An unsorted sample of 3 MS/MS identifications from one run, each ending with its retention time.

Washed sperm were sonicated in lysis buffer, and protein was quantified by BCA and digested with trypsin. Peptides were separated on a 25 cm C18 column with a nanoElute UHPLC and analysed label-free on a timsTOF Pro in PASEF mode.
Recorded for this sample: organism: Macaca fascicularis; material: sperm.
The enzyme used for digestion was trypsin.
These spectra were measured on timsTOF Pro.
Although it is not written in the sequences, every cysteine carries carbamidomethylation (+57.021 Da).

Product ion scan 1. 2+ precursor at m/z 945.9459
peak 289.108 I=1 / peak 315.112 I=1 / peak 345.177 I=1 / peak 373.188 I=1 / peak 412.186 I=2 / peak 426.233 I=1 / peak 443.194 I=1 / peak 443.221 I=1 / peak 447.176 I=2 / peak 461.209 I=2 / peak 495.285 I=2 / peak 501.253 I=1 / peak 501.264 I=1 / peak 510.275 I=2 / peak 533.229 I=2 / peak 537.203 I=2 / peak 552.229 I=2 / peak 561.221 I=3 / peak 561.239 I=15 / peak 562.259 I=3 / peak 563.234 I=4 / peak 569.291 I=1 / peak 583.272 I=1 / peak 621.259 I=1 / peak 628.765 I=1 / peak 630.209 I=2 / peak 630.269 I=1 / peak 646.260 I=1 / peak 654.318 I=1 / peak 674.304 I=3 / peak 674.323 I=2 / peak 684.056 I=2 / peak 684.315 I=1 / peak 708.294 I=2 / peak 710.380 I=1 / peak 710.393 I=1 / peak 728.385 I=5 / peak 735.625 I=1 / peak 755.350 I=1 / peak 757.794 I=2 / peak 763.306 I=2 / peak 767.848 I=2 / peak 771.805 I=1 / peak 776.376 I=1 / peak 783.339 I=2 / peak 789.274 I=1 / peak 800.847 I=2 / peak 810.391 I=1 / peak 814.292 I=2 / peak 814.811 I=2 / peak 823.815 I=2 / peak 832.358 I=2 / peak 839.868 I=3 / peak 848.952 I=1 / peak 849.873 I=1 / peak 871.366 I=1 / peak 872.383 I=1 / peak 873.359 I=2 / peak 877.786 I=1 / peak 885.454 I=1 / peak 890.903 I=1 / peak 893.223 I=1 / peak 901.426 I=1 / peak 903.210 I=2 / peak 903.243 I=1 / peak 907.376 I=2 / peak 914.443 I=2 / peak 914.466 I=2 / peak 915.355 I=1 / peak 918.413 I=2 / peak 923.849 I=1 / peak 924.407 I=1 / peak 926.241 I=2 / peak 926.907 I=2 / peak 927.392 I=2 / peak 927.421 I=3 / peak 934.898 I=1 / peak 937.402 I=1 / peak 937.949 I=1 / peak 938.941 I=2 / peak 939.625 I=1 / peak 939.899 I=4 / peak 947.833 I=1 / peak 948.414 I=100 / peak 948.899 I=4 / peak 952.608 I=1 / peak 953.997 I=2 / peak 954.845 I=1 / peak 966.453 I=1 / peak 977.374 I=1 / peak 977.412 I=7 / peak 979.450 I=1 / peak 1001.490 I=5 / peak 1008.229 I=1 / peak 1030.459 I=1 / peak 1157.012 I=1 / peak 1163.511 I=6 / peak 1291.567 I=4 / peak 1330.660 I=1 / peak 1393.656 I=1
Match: LVSGSGVQWSDTLPECR (99%)
Labelled peaks:
m/z 561.239: y4
m/z 674.323: y5
m/z 977.412: y8
m/z 1163.511: y9
m/z 1291.567: y10
m/z 767.848: y13²⁺
m/z 839.868: y15²⁺
m/z 501.264: b6
m/z 728.385: b8
m/z 914.466: b9
m/z 1001.490: b10
m/z 1330.660: b13
m/z 872.383: y7-H2O
m/z 873.359: y7-NH3
m/z 426.233: b5-H2O
m/z 710.380: b8-H2O
Eluted at 41.1 min

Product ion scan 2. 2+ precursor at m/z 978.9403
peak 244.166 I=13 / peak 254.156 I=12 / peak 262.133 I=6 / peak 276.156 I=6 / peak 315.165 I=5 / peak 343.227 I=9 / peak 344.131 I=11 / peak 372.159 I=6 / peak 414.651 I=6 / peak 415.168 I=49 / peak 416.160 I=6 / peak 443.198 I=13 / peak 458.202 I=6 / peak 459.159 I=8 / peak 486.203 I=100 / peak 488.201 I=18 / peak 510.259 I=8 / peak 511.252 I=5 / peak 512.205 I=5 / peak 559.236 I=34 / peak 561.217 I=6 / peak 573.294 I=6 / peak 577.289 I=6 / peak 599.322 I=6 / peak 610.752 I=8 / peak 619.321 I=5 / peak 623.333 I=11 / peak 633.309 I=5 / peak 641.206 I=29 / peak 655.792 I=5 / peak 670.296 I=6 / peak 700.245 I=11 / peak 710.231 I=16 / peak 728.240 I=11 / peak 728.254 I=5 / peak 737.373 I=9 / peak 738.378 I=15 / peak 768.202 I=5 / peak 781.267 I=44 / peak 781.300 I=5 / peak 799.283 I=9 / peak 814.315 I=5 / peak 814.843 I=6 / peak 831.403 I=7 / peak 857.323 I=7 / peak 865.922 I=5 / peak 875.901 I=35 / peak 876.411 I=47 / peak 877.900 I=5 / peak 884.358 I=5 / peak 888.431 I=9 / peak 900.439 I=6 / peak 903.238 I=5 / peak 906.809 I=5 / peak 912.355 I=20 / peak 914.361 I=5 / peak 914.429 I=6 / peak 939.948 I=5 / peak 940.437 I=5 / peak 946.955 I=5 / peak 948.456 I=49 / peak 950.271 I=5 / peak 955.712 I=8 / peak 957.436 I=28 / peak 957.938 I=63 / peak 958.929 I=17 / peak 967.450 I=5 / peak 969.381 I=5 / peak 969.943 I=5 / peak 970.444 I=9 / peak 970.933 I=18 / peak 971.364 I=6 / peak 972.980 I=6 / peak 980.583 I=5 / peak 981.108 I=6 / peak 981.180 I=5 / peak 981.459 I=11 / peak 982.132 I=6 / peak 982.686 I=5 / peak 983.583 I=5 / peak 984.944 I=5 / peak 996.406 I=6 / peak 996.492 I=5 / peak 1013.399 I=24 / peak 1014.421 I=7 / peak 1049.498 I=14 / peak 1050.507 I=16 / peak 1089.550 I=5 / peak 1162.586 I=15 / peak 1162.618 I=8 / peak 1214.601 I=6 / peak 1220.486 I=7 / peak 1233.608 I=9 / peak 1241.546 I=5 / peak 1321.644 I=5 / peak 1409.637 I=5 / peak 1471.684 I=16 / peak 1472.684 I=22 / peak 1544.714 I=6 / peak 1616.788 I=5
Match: [Carbamyl]-YHAAPCNSIYNISFEK (90%)
Labelled peaks:
m/z 276.156: y2
m/z 510.259: y4
m/z 623.333: y5
m/z 737.373: y6
m/z 900.439: y7
m/z 1214.601: y10
m/z 1471.684: y12
m/z 875.901: y15²⁺
m/z 344.131: b2
m/z 415.168: b3
m/z 486.203: b4
m/z 857.323: b7
m/z 1220.486: b10
m/z 610.752: b10²⁺
m/z 996.492: y8-NH3
m/z 969.943: precursor-H2O²⁺
m/z 970.444: precursor-NH3²⁺
m/z 315.165: NSI internal
m/z 459.159: PCNS internal
m/z 1472.684: y12 13C
Eluted at 45.9 min

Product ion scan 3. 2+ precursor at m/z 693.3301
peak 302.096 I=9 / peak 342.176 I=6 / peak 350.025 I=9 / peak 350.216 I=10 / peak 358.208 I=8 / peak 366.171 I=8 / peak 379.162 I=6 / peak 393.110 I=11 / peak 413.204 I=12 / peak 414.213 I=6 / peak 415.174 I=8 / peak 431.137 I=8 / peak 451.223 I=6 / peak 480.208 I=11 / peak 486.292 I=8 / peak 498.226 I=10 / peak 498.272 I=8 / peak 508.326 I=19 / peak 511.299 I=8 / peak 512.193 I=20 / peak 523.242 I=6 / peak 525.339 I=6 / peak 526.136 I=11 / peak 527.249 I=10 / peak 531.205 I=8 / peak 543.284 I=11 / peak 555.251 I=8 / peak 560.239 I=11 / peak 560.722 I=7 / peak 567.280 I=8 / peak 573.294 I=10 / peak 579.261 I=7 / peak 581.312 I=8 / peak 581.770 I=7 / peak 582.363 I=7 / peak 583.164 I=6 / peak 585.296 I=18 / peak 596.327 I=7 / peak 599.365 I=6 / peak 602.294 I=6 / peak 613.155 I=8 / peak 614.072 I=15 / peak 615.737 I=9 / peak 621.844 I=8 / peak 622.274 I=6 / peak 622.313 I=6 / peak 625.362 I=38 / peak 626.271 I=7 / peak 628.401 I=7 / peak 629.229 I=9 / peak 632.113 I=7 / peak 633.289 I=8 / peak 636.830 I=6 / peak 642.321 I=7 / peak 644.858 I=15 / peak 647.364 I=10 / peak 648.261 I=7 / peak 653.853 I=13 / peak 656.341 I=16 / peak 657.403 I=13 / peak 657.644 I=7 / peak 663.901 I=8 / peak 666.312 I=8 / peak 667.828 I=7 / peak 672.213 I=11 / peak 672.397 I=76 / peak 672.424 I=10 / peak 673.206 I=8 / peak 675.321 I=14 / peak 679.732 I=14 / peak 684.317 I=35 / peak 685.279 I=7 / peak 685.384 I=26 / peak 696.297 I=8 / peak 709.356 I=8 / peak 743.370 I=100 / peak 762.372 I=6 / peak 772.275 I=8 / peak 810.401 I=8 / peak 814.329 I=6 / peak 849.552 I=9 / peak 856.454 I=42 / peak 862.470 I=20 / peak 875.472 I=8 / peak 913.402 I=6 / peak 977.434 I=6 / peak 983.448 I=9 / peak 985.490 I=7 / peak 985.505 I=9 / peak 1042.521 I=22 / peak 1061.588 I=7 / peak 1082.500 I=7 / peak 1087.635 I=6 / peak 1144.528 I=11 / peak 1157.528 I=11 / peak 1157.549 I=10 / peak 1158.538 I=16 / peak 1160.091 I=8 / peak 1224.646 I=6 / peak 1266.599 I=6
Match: EVDGEISASHVSR (99%)
Labelled peaks:
m/z 498.272: y4
m/z 585.296: y5
m/z 656.341: y6
m/z 743.370: y7
m/z 856.454: y8
m/z 985.505: y9
m/z 1042.521: y10
m/z 1157.549: y11
m/z 512.193: b5-H2O
m/z 684.317: precursor-H2O²⁺
Eluted at 16.3 min